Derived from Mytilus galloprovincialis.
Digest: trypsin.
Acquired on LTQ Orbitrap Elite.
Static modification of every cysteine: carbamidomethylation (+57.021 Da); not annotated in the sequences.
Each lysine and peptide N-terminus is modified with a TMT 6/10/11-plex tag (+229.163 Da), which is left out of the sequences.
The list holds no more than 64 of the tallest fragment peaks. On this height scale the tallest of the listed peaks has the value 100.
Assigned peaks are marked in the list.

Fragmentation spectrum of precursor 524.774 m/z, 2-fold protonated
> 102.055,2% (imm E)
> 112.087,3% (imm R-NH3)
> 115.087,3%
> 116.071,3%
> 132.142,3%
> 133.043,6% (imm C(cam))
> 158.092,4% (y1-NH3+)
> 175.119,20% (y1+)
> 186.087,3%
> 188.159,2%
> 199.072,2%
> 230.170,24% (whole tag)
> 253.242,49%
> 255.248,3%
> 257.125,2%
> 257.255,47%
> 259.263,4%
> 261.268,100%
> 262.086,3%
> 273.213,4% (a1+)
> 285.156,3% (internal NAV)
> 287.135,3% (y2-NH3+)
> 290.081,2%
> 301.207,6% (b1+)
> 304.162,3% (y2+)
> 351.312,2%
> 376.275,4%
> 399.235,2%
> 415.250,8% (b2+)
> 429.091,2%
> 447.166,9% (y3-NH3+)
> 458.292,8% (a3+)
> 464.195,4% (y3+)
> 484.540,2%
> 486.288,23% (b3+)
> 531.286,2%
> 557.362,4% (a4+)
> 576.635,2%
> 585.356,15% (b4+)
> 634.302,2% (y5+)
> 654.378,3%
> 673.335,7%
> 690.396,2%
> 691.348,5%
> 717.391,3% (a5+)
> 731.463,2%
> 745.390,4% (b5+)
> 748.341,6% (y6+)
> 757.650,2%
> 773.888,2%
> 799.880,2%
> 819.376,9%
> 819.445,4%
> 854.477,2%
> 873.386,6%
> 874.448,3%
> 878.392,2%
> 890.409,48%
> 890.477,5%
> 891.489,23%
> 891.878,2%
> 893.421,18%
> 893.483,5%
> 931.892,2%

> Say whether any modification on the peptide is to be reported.
Modifications to report: none.

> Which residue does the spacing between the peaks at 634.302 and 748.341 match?
The distance between the peaks is 114.039, which fits the residue mass of asparagine (N), 114.043.

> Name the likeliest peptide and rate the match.
ANAVCER [high]

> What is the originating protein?
Phospholipase A2 (MGAL_10B092306A, A0A8B6BLZ3), residues 280 to 286.